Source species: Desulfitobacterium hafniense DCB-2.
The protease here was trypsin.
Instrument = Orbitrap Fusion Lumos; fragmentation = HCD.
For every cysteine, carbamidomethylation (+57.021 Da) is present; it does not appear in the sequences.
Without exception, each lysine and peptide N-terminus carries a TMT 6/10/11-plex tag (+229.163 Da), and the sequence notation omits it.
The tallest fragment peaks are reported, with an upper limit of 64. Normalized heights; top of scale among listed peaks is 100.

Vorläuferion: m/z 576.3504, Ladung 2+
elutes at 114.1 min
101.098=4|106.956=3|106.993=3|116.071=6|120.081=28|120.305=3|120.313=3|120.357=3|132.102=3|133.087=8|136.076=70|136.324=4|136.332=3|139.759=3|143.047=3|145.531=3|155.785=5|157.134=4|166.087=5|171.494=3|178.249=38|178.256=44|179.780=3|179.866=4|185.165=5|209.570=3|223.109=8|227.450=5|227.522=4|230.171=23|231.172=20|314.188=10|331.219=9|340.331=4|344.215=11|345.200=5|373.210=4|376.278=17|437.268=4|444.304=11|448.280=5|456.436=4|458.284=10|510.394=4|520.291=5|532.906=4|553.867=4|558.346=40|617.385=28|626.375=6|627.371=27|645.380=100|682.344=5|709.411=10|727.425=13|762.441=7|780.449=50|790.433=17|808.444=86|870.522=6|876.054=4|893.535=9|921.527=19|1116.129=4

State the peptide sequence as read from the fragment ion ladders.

Given a precursor m/z of 576.3504 and a charge of 2+, the neutral mass equals 1150.686 Da.

Series: b; read from: N-terminus; start: a proton (1.007):
b1 331.219: +330.212 = T with the terminal +229.16
b2 444.304: +113.085 = L/I
b3 558.346: +114.042 = N
b4 645.380: +87.034 = S
b5 808.444: +163.064 = Y
b6 921.527: +113.083 = L/I
The whole peptide (MH+ - H2O) lies 212.16 above the last b ion, matching perhaps L/I + V (order unknown)

Together the steps give TLNSYL{212.16}, with each open stretch written as its mass. Mass does not tell L from I, so L stands for either.

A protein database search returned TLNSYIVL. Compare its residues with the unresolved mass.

VL weighs 212.152, for the gap of 212.16.
Peptide mass: 1150.680 Da (calculated).

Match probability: 0.99
Identified fragments: 132.102: y1; 231.172: y2; 331.219: b1; 444.304: b2; 558.346: b3; 645.380: b4; 808.444: b5; 921.527: b6; 627.371: b4-18; 790.433: b5-18; 617.385: a4; 780.449: a5; 893.535: a6; 136.076: Imm-Y; 230.171: intact tag